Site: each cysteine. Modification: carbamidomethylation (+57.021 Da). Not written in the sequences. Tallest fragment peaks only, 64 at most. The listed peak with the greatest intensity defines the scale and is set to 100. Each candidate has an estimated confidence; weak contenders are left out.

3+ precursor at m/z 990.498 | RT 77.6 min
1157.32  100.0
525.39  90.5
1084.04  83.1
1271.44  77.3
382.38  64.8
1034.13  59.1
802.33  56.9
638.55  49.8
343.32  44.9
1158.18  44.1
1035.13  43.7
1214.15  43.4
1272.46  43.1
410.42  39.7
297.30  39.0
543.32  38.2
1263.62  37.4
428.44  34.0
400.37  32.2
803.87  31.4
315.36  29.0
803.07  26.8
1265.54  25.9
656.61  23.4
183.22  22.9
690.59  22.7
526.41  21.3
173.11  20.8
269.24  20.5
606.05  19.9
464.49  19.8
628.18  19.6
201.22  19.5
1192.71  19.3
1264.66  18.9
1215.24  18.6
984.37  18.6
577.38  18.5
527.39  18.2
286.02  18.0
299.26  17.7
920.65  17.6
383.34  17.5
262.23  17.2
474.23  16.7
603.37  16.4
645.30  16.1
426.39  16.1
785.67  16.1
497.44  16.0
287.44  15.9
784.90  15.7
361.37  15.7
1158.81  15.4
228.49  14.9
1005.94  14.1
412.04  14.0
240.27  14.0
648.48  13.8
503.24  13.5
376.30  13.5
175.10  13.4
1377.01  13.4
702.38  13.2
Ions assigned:
175.10: y1
262.23: y2
361.37: y3
474.23: y4
648.48: y6
802.33: y8
1192.71: y11
1263.62: y12
1377.01: y13
920.65: y18++
1005.94: y20++
1034.13: y21++
1157.32: y23++
1271.44: y25++
201.22: b2
315.36: b4
428.44: b5
543.32: b6
656.61: b7
183.22: b2-H2O
240.27: b3-H2O
297.30: b4-H2O
410.42: b5-H2O
525.39: b6-H2O
638.55: b7-H2O
173.11: a2
1158.81: a13
1084.04: y22++ or b22++
984.37: p-H2O+++
526.41: b6-H2O 13C
1264.66: y12 13C
ID: EAGGIDLFVGGIGPDGHIAFNEPGSSLVSR picked at isotope +1
Posterior probability: 0.55
Other possibilities: none of these 0.45

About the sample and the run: Species in the dataset: Homo sapiens and Mus musculus. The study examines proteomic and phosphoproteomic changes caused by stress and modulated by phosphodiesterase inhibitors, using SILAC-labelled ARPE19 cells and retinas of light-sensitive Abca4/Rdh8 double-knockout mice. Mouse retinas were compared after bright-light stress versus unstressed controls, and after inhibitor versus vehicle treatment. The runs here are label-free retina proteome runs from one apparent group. Proteolysis was carried out with trypsin. Instrument: Orbitrap Fusion Lumos (fragmentation by HCD). Fragment m/z values are accurate only to about 0.5.